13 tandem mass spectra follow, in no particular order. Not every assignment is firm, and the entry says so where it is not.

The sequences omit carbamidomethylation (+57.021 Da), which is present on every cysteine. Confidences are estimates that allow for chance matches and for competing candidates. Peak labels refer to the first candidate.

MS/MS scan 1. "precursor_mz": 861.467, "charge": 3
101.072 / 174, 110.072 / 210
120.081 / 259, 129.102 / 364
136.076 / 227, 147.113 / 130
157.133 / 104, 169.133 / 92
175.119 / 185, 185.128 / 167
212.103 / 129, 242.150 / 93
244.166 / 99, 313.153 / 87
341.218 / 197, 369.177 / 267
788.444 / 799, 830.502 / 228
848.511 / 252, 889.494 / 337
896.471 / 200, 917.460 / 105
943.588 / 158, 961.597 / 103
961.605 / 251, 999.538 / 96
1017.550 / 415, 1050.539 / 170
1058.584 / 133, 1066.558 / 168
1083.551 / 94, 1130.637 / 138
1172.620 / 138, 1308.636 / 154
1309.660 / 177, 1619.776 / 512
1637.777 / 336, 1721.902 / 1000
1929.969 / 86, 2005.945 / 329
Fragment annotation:
147.113 → y1 +K
244.166 → y2 +P
341.218 → y3 +P
896.471 → y8
1308.636 → y11 +PEW
848.511 → b8
961.597 → b9 +L
129.102 → y1-H2O
830.502 → b8-H2O
943.588 → b9-H2O
110.072 → imm. H
Best match: RALLVAHSLPNTPEWPIDTEPPK with an M+1 precursor (fairly confident, 90%)
Modified residues: none
Explained intensity: 23%
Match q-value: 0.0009
Precursor neutral mass: 2581.379 Da (M+1 peak)
Order not shown by the fragments: R1-S8, P10-T12, P13-W15, P16-E20

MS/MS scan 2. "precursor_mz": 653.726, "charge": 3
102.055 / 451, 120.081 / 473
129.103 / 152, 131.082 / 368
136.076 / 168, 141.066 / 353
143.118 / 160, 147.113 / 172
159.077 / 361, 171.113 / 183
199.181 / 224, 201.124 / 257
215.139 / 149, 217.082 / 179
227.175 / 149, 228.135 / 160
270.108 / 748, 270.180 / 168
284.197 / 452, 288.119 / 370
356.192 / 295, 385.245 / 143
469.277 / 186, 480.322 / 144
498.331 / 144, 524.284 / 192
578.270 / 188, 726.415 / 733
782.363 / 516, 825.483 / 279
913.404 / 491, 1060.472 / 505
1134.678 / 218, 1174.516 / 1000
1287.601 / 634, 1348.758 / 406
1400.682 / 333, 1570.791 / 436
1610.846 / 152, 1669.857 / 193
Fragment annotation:
356.192 → y4
469.277 → y5 +L
726.415 → y8 +SAV
825.483 → y9 +V
1348.758 → y14
215.139 → b2 +LT
385.245 → b4 +VA
498.331 → b5 +L
480.322 → b5-H2O
228.135 → internal-LGG
270.180 → internal-VLG
284.197 → internal-VAL
524.284 → internal-PALNQ
Best match: LTVALLPALNQVSAVLGGGR(+10.01) (fairly confident, 90%)
Modified residues: a heavy SILAC label on R20
Explained intensity: 27%
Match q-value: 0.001
Precursor neutral mass: 1958.156 Da
Order not shown by the fragments: L1-T2, V3-A4, P7-Q11, S13-V15, G17-R20

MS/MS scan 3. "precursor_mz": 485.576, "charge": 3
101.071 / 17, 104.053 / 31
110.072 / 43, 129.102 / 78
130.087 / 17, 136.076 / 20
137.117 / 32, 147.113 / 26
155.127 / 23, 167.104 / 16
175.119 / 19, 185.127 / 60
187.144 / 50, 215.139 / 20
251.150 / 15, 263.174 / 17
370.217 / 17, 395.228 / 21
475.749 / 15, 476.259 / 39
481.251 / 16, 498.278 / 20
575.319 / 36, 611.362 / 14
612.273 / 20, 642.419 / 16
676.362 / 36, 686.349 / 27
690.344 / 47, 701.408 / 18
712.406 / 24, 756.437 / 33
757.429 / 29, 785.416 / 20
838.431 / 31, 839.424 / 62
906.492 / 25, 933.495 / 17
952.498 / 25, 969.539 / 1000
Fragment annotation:
155.127 → y1 +K(+8.01)
370.217 → y3 +SQ
498.278 → y4 +Q
611.362 → y5 +L
712.406 → y6 +T
612.273 → b6
137.117 → y1-H2O
481.251 → y4-NH3
101.071 → imm. Q
104.053 → imm. M
Best match: K(+8.01)GTDDSMTLQSQK(+8.01) (fairly confident, 90%)
Modified residues: a heavy SILAC label on K1 and a heavy SILAC label on K13
Explained intensity: 10%
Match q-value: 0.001
Precursor neutral mass: 1453.706 Da
Order not shown by the fragments: K1-S6, S11-Q12

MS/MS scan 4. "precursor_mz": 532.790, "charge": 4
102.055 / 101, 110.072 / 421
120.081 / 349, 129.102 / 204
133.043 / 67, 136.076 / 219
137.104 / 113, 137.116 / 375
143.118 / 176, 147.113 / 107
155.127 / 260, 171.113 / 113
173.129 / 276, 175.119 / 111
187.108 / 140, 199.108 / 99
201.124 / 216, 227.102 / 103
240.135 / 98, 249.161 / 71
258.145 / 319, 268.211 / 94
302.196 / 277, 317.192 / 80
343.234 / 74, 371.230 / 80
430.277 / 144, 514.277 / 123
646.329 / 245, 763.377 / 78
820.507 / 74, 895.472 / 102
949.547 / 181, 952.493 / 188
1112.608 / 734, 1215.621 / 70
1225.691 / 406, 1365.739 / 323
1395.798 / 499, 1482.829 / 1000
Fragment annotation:
155.127 → y1 +K(+8.01)
302.196 → y2 +F
514.277 → y4 +PD
1365.739 → y12
137.116 → y1-H2O
949.547 → y8-H2O
646.329 → b6-H2O
102.055 → a1
120.081 → imm. F
Best match: ETEK(+8.01)PAVPETAGIK(+8.01)FPDFK(+8.01) (tentative, 60%)
Precursor neutral mass: 2127.131 Da

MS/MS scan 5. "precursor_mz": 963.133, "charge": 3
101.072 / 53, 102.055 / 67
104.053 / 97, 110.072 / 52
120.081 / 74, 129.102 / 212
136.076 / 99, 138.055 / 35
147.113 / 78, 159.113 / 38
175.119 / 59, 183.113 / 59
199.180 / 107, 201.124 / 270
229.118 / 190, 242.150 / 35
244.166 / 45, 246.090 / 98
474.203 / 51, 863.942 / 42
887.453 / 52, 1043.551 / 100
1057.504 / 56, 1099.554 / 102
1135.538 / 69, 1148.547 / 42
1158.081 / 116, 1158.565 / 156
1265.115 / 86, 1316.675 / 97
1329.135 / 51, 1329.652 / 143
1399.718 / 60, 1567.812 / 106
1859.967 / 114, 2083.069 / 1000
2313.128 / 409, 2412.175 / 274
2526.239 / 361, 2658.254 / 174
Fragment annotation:
147.113 → y1 +K
2083.069 → y17
1099.554 → y18++ +D
2313.128 → y19 +D
2412.175 → y20 +V
2526.239 → y21 +N
1329.135 → y22++ +M
229.118 → b2 +EV
474.203 → b4 +MN
129.102 → y1-H2O
863.942 → y14-NH3++
1148.547 → y19-NH3++
102.055 → a1
201.124 → a2
242.150 → internal-LQ
246.090 → internal-MN
101.072 → imm. Q
104.053 → imm. M
Best match: EVMNVDDPELQRPDEETIREITEK with an M+2 precursor (fairly confident, 90%)
Modified residues: none
Explained intensity: 64%
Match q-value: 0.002
Precursor neutral mass: 2886.377 Da (M+2 peak)
Order not shown by the fragments: E1-V2, P8-E23

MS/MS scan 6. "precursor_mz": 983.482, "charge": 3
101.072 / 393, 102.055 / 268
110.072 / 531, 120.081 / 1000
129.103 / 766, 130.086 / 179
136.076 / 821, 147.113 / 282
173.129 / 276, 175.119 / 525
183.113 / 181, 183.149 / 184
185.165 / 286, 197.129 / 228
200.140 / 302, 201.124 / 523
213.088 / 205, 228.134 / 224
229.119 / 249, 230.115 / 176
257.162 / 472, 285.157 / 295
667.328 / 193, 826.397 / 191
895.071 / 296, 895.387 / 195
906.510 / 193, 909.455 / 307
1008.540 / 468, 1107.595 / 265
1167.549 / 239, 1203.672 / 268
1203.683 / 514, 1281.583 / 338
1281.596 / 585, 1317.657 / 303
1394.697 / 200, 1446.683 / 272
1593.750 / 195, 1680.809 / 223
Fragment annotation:
147.113 → y1 +K
667.328 → y5
909.455 → y7 +EI
1008.540 → y8 +V
1107.595 → y9 +V
197.129 → b2 +VP
1167.549 → b10
1281.596 → b11 +N
1394.697 → b12 +I
129.103 → y1-H2O
130.086 → y1-NH3
102.055 → imm. E
110.072 → imm. H
136.076 → imm. Y
Best match: VPLVTHMEMENISTEEVVEIEYVEK with an M+1 precursor (fairly confident, 90%)
Modified residues: none
Explained intensity: 39%
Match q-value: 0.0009
Precursor neutral mass: 2947.424 Da (M+1 peak)
Order not shown by the fragments: V1-P2, L3-E10, S13-E16, E19-I20, E21-E24

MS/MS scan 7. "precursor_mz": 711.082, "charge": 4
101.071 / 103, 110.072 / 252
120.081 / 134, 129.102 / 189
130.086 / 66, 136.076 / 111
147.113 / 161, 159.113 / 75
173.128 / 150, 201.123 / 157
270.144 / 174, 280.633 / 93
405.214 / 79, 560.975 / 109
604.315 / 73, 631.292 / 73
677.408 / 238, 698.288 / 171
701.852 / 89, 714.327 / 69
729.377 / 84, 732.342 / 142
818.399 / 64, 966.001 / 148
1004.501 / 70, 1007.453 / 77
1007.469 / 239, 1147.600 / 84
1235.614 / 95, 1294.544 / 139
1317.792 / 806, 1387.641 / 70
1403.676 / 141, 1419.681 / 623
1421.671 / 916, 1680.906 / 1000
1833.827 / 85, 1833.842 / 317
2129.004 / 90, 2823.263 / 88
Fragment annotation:
147.113 → y1 +K
1833.842 → y16
280.633 → b5++
631.292 → b6 +A
732.342 → b7 +T
1007.469 → b9 +FQ
129.102 → y1-H2O
130.086 → y1-NH3
714.327 → b7-H2O
101.071 → imm. Q
110.072 → imm. H
120.081 → imm. F
Best match: HSTPHATFQPNSQIGEEM(+15.99)SHNSFIK with an M+1 precursor (tentative, 60%)
Precursor neutral mass: 2840.299 Da (M+1 peak)

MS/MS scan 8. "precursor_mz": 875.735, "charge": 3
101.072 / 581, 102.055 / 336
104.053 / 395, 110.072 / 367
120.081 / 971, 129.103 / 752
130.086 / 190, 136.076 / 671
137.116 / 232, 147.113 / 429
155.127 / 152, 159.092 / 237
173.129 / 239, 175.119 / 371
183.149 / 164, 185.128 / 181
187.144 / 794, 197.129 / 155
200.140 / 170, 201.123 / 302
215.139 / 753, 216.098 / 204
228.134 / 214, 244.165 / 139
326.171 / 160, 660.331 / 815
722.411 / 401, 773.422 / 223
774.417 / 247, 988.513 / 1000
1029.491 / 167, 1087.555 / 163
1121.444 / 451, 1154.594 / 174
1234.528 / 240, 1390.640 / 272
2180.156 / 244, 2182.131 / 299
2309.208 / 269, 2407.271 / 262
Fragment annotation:
147.113 → y1 +K
660.331 → y6
773.422 → y7 +L
988.513 → y9 +SQ
1087.555 → y10 +V
1390.640 → y13 +DGM
1121.444 → b9
1234.528 → b10 +I
129.103 → y1-H2O
130.086 → y1-NH3
101.072 → imm. Q
102.055 → imm. E
104.053 → imm. M
159.092 → imm. W
Best match: GRWDSDCLMIDGMVSQLGEQAQK with an M+1 precursor (fairly confident, 90%)
Modified residues: only the fixed ones
Explained intensity: 42%
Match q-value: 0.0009
Precursor neutral mass: 2624.183 Da (M+1 peak)
Order not shown by the fragments: G1-M9, D11-M13, S15-Q16, G18-Q22

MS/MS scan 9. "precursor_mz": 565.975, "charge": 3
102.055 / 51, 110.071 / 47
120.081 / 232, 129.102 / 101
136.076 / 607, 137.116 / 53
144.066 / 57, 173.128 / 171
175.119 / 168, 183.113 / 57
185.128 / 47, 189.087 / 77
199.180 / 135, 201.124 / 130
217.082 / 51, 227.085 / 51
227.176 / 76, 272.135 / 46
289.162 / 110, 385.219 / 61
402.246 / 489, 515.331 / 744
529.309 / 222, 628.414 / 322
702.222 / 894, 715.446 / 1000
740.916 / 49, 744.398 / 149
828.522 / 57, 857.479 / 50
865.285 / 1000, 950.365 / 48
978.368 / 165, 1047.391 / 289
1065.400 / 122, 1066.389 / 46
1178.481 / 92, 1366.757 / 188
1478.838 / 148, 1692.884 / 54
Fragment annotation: -
Best match: unidentified
Precursor neutral mass: 1694.903 Da

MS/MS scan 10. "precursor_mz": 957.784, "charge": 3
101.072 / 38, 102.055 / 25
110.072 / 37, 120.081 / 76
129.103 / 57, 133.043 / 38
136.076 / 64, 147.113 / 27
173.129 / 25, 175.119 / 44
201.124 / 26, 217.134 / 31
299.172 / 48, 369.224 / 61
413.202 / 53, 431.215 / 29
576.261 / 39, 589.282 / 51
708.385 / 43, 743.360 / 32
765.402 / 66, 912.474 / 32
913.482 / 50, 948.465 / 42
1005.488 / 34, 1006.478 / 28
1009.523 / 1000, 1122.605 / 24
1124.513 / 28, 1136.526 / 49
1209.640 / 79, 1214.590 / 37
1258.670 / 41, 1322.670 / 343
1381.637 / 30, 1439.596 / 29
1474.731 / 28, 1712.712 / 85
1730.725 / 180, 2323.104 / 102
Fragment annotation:
175.119 → y1 +R
369.224 → y3 +PP
708.385 → y6 +PQN
765.402 → y7 +G
912.474 → y8 +F
1009.523 → y9 +P
1122.605 → y10 +I
1209.640 → y11 +S
299.172 → b3 +QGL
1124.513 → b11-NH3
1730.725 → b16-H2O
101.072 → a1
173.129 → internal-SL-CO
201.124 → internal-SL
110.072 → imm. H
120.081 → imm. F
133.043 → imm. C(cam)
136.076 → imm. Y
913.482 → y8 isotope
Best match: QGLLDAYHDGACCSLSIPFGPQNPPR with an M+1 precursor (fairly confident, 90%)
Modified residues: only the fixed ones
Explained intensity: 62%
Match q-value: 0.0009
Precursor neutral mass: 2870.330 Da (M+1 peak)
Order not shown by the fragments: Q1-L3, L4-L15, P21-N23

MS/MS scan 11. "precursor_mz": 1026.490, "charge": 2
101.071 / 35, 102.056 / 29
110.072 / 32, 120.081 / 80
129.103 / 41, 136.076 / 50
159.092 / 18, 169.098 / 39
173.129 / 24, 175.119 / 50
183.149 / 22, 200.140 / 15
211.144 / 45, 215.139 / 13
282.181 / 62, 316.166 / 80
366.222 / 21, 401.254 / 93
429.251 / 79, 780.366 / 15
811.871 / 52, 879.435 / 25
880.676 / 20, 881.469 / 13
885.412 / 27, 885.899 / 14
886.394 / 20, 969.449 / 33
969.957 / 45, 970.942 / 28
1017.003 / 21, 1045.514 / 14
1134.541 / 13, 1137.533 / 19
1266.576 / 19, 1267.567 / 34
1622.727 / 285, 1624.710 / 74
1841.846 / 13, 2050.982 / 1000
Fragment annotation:
175.119 → y1 +R
780.366 → y6
879.435 → y7 +V
1137.533 → y9 +EE
1266.576 → y10 +E
1622.727 → y13 +PMQ
811.871 → y13++
885.412 → y14++ +F
969.449 → y16++ +PA
211.144 → b2 +LP
282.181 → b3 +A
429.251 → b4 +F
183.149 → a2
401.254 → a4
2050.982 → precursor
316.166 → internal-PAF
101.071 → imm. Q
102.056 → imm. E
120.081 → imm. F
969.957 → y16++ isotope
Best match: LPAFPMQEEEVMMLTER with an M+1 precursor (confident, 99%)
Modified residues: none
Explained intensity: 80%
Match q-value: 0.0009
Precursor neutral mass: 2050.965 Da (M+1 peak)
Order not shown by the fragments: P5-Q7, M12-E16

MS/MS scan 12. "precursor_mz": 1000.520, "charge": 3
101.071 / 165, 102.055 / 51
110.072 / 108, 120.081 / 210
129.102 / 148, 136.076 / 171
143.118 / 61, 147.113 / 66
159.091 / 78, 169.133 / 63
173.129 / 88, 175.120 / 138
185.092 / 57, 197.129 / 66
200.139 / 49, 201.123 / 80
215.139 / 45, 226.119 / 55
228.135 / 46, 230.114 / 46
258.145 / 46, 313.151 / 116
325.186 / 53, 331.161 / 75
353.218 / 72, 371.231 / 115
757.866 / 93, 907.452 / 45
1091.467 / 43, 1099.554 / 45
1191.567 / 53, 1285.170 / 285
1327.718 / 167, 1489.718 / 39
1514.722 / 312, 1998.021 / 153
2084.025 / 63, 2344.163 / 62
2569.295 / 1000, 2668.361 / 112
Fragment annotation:
175.120 → y1 +R
2084.025 → y19
2344.163 → y21 +FL
2569.295 → y23 +PQ
1285.170 → y23++
331.161 → b3 +TTQ
2668.361 → b25
185.092 → b2-H2O
313.151 → b3-H2O
169.133 → internal-VP-CO
197.129 → internal-VP
200.139 → internal-QV-CO
215.139 → internal-IT
226.119 → internal-PQ
228.135 → internal-QV
230.114 → internal-TQ
325.186 → internal-QVP
101.071 → imm. Q
102.055 → imm. E
120.081 → imm. F
136.076 → imm. Y
Best match: TTQVPQFLYEAGYTSSNGIIGITEPRR with an M+1 precursor (tentative, 60%)
Precursor neutral mass: 2998.538 Da (M+1 peak)

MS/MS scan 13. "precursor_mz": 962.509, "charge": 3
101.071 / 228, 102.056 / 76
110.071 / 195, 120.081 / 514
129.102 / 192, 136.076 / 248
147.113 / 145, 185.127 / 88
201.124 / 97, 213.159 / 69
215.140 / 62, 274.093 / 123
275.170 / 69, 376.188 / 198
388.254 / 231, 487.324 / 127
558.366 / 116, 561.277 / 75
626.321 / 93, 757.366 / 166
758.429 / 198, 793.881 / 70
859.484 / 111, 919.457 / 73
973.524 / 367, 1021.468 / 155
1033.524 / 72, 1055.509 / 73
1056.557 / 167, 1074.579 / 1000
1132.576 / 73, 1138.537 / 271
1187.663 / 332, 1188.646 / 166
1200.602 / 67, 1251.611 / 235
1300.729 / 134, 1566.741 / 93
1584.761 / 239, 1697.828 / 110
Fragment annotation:
147.113 → y1 +K
275.170 → y2 +Q
388.254 → y3 +L
487.324 → y4 +V
558.366 → y5 +A
758.429 → y7 +AE
859.484 → y8 +T
973.524 → y9 +N
1074.579 → y10 +T
1187.663 → y11 +I
1300.729 → y12 +L
1138.537 → b10
1251.611 → b11 +L
626.321 → b11++
757.366 → b13++ +FD
1584.761 → b14 +A
1697.828 → b15 +L
129.102 → y1-H2O
1056.557 → y10-H2O
1021.468 → b9-H2O
1566.741 → b14-H2O
1055.509 → b19-NH3++
185.127 → internal-AL
213.159 → internal-VL
215.140 → internal-IT
376.188 → internal-LFD
101.071 → imm. Q
102.056 → imm. E
120.081 → imm. F
136.076 → imm. Y
Best match: SRYTTTNQSVLFDALITNTAEAVLQK with an M+1 precursor (confident, 99%)
Modified residues: none
Explained intensity: 86%
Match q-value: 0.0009
Precursor neutral mass: 2884.505 Da (M+1 peak)
Order not shown by the fragments: S1-V10, F12-D13, A20-E21

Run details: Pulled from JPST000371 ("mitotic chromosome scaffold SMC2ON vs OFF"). The biological source of the sample is Gallus gallus. The peptides come from proteins digested with trypsin. Instrument for these spectra: LTQ Orbitrap Velos.